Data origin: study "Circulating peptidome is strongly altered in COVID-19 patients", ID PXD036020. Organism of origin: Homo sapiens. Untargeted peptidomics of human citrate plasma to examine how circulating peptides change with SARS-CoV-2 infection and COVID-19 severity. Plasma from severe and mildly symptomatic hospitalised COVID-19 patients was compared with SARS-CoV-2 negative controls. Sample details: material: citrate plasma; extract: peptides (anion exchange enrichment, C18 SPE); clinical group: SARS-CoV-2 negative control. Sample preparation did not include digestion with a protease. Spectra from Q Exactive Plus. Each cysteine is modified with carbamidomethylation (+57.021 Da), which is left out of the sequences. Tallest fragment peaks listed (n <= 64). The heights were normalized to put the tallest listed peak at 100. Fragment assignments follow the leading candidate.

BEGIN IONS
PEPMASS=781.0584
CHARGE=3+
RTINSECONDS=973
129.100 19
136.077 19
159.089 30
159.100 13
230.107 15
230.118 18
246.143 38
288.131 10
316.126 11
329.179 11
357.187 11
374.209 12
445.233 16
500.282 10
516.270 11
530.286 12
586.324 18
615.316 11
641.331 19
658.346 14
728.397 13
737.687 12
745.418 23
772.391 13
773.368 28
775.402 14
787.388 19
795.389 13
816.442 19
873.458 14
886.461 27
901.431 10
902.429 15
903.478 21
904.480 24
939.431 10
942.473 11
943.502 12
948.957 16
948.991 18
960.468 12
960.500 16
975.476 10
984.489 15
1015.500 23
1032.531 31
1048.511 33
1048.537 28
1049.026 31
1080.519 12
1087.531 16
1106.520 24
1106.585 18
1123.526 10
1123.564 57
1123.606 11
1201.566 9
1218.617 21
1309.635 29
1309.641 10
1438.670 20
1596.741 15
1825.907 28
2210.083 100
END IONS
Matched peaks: 246.143 [y2], 374.209 [y3], 445.233 [y4], 516.270 [y5], 745.418 [y7], 816.442 [y8], 903.478 [y9], 1032.531 [y10], 1218.617 [y11], 230.118 [b2], 329.179 [b3], 586.324 [b5], 873.458 [b8], 960.500 [b9], 1123.564 [b10], 1309.641 [b11], 1438.670 [b12], 1596.741 [b14], 1825.907 [b16], 948.957 [b17++], 984.489 [b18++], 1048.511 [b19++], 2210.083 [b20], 728.397 [y7-NH3], 886.461 [y9-NH3], 1015.500 [y10-NH3], 1201.566 [y11-NH3], 942.473 [b9-H2O], 1106.520 [b10-NH3], 975.476 [b18-H2O++], 288.131 [internal-WE-CO], 316.126 [internal-WE], 136.077 [immonium Y], 159.089 [immonium W], 904.480 [y9 13C]
Ranked matches:
- TQVKESLSSYWESAKTAAQNL	near certain, 99%
PTMs: none; Elemental formula: C102H161N27O36; Calculated mass: 2340.1598 Da; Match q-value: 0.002; Protein: Apolipoprotein C-II (APOC2, P02655); Observed mass: 2340.153 Da; Order not shown by the fragments: T1-Q2, K4-E5, S6-S8, K15-T16